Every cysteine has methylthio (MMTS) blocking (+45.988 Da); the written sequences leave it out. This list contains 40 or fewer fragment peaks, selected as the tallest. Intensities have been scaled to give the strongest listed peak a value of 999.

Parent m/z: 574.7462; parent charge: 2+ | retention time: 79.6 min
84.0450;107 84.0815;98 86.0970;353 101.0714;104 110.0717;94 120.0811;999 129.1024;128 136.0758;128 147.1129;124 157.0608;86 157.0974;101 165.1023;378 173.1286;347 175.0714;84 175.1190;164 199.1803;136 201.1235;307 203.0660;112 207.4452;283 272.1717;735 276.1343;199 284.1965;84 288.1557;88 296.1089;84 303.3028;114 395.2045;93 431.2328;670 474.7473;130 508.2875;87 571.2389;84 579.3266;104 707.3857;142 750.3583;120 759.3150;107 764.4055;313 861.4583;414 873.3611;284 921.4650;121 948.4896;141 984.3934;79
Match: FQNSTFQCK
How sure: 99%
Mods: only the fixed ones; Precursor error: -1.0 ppm; Share of listed intensity explained: 29%; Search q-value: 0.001; Precursor neutral mass: 1147.478 Da
Explained peaks: 120.08 -> immonium F, 873.36 -> y7, 276.13 -> b2, 129.10 -> y1-H2O, 147.11 -> y1, 759.32 -> y6, 84.05 -> immonium Q-NH3, 101.07 -> immonium Q, 84.08 -> immonium K-NH3, 296.11 -> y2, 571.24 -> y4, 984.39 -> y8-NH3
Probably mixed in: SLSPGGAALGYR, charge 2, m/z 574.81; its peaks: 175.12 -> y1, 201.12 -> b2, 288.16 -> b3, 395.20 -> y3, 508.29 -> y4, 579.33 -> y5, 707.39 -> y7, 764.41 -> y8, 861.46 -> y9, 948.49 -> y10

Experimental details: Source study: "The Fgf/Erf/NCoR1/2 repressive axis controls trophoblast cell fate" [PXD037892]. This one is from Mus musculus. Anti-FLAG M2 co-immunoprecipitation from nuclear extracts of Tbl1x-3xFlag trophoblast stem cells; on-bead trypsin/LysC digestion; nano RSLC coupled to Orbitrap Fusion Lumos or Q Exactive HF. The sample: strain: TSGFP trophoblast stem cell line; material: trophoblast stem cells; genotype: Tbl1x-3xFlag overexpression; treatment: PD0325901; dose: 3 µM; extract: anti-FLAG co-immunoprecipitation of nuclear extract, on-bead digest; method: Q Exactive HF. The protease used was trypsin. Fragmented by HCD.